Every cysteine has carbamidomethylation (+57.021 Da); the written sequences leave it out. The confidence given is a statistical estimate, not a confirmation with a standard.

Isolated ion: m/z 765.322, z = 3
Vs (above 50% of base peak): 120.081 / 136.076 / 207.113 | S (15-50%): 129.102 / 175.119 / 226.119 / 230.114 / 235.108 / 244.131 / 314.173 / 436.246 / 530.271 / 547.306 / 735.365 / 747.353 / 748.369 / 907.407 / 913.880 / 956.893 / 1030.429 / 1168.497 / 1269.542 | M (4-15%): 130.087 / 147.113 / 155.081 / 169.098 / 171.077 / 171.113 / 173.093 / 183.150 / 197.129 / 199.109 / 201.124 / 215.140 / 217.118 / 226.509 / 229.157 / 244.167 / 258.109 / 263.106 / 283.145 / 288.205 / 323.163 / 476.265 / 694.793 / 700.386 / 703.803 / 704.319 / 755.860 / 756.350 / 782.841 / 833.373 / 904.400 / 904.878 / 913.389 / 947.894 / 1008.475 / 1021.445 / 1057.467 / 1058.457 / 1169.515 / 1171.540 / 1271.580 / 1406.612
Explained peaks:
* 120.081 = imm F
* 136.076 = imm Y
* 171.113 = internal VA
* 175.119 = y1
* 207.113 = a2
* 235.108 = b2
* 476.265 = y4
* 530.271 = y5-NH3
* 547.306 = y5
* 694.793 = y13-H2O++
* 703.803 = y13++
* 735.365 = y7
* 782.841 = y15++
* 833.373 = y16++
* 904.878 = y17-NH3++
* 907.407 = y9
* 913.389 = y17++
* 947.894 = y18-H2O++
* 956.893 = y18++
* 1008.475 = y10
* 1030.429 = y19++
* 1168.497 = y11
* 1269.542 = y12
* 1406.612 = y13
Sequence: AYFSCTSAHTCTGDGMAMVAR, very strong, 99%
Modified residues: only the fixed ones
Theoretical neutral mass: 2292.9384 Da
Intensity explained: 57%
Bonds covered: 14 of 20
Order taken from the database: A1-Y2, S7-A8, G13-D14, G15-M16, M18-A20

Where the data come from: Species of origin: Sporothrix sp. The proteins were cleaved with trypsin. The instrument in this experiment was Orbitrap Exploris 480; ions were fragmented by HCD.